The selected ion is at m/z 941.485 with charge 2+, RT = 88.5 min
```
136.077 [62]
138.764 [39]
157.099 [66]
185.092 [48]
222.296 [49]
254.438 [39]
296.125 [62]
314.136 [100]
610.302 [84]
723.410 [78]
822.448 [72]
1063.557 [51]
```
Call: SPEYNDLQLVLTQFSK
Estimated confidence: low
Fragment assignments:
immonium Y 136.077
a2 157.099
b2 185.092
b3-18 296.125
b3 314.136
y6 723.410

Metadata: Taxon: Streptococcus pneumoniae TIGR4. Proteolysis was carried out with trypsin. Mass spectrometer used: Q Exactive HF.